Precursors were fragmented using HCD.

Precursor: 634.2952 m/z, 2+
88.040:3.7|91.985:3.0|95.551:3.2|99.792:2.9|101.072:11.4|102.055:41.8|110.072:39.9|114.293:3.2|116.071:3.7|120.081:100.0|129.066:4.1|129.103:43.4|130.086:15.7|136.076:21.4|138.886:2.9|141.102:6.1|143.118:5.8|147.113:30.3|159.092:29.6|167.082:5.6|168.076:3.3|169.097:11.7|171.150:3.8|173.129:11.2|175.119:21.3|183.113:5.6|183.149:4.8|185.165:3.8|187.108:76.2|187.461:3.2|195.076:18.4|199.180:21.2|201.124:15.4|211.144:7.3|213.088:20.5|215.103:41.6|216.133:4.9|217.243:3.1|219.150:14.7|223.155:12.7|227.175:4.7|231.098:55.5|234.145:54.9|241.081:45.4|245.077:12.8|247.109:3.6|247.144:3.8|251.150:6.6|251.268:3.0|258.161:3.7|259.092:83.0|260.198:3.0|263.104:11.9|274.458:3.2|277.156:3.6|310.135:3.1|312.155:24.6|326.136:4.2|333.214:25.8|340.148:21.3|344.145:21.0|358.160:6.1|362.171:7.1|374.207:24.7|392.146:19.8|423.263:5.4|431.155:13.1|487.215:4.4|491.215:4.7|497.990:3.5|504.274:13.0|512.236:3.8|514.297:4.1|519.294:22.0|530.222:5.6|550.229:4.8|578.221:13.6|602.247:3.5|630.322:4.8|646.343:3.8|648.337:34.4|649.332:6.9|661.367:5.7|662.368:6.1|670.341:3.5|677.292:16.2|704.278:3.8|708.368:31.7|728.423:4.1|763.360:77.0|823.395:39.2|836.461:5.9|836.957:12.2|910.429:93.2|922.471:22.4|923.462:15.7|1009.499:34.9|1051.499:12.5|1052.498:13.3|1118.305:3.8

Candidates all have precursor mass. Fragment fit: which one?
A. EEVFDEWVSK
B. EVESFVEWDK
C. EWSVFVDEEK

Candidate A. Count of matched b and y ions: 10 for A, 4 for B and 1 for C.

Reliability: very high
Fragment ions:
y(1)	147.11
y(2)	234.15
y(3)	333.21
y(4)	519.29
y(5)	648.34
y(6)	763.36
y(7)	910.43
y(8)	1009.50
b(2)	259.09
b(3)	358.16
y(1)-H2O	129.10
y(1)-NH3	130.09
y(2)-H2O	216.13
y(5)-H2O	630.32
b(2)-H2O	241.08
b(3)-H2O	340.15
b(4)-H2O	487.22
b(5)-H2O	602.25
a(1)	102.06
a(2)	231.10
int VS-H2O	169.10
int VS	187.11
int VF-CO	219.15
int DE	245.08
int VF	247.14
int FD	263.10
int VFD	362.17
int FDE	392.15
int DEW	431.16
int EVFD	491.22
int DEWV	530.22
int FDEW	578.22
Imm-D	88.04
Imm-F	120.08
Imm-W	159.09